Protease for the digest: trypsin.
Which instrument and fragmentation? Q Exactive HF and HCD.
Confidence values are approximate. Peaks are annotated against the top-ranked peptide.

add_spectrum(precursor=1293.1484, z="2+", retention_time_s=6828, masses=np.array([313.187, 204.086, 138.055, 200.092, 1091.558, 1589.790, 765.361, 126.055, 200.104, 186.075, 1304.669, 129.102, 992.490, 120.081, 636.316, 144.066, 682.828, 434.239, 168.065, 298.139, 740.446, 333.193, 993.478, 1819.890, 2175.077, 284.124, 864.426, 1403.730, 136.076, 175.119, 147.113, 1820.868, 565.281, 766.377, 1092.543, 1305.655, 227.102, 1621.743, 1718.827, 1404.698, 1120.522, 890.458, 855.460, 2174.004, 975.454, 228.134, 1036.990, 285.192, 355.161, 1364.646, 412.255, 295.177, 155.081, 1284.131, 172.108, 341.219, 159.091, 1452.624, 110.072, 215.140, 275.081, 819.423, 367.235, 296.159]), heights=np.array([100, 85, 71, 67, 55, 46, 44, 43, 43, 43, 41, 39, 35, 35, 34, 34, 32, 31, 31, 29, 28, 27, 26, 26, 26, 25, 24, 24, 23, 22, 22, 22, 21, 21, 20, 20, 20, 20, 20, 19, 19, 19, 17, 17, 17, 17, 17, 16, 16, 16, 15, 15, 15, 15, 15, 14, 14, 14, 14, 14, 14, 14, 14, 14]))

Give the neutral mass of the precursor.
It comes to 2584.282 Da, via (m/z − 1.00728) × 2.

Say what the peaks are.
mz,ion
147.113,y1 +K
333.193,y2 +W
434.239,y3 +T
565.281,y4 +M
636.316,y5 +A
765.361,y6 +E
864.426,y7 +V
992.490,y8 +Q
1091.558,y9 +V
1304.669,y11 +NV
1403.730,y12 +V
1589.790,y14 +GE
1718.827,y15 +E
1819.890,y16 +T
200.104,b2 +QA
313.187,b3 +L
412.255,b4 +V
129.102,y1-H2O
975.454,y8-NH3
295.177,b3-H2O
296.159,b3-NH3
172.108,a2
285.192,a3
1284.131,prec-H2O^2+
155.081,internal-GP
227.102,internal-PE
228.134,internal-VQ
284.124,internal-GPE
298.139,internal-PEA
341.219,internal-ALVG
355.161,internal-GPEA
367.235,internal-LVGP
159.091,imm W

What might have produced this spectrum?
QALVGPEATEGEVNVVQVEAMTWK
Conf.: 99%